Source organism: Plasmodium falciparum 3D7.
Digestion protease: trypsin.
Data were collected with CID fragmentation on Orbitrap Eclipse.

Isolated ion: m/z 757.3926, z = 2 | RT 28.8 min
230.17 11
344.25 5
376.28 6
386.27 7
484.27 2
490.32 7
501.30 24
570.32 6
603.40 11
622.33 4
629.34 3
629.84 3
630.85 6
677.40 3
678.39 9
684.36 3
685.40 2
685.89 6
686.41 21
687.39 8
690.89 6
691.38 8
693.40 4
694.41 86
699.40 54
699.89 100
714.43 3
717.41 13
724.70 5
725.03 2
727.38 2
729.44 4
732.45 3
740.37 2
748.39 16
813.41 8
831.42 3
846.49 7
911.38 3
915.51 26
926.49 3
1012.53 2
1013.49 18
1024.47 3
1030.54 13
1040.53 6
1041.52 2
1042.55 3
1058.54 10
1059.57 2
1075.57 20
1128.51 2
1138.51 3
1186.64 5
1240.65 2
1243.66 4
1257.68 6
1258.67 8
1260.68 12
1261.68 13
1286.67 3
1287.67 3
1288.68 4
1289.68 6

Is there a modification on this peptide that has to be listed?
Yes. To report: a TMT 6/10/11-plex tag on the N-terminus, phosphorylation on S3 and a TMT 6/10/11-plex tag on K8.

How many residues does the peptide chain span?
Length: 8 residues.

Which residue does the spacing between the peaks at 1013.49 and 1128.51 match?
Observed difference: 115.02. Matching residue: aspartate (D). Residue mass: 115.03.

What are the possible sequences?
[TMT6plex]-RDS[Phospho]NEINK[TMT6plex] - 99%

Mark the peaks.
230.17 cleaved tag, 376.28 y1, 386.27 b1, 484.27 b2-17, 490.32 y2, 501.30 b2, 570.32 b3-98, 603.40 y3, 684.36 b4-98, 714.43 y4-18, 732.45 y4, 748.39 prec-18(2+), 813.41 b5-98, 846.49 y5, 911.38 b5, 915.51 y6-98, 926.49 b6-98, 1013.49 y6, 1024.47 b6, 1030.54 y7-98, 1040.53 b7-98, 1128.51 y7, 1138.51 b7

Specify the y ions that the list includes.
y1, y2, y3, y4, y5, y6 and y7.

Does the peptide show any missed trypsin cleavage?
Cleavage did not occur after R1; the total is 1.

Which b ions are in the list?
b1, b2, b5, b6 and b7.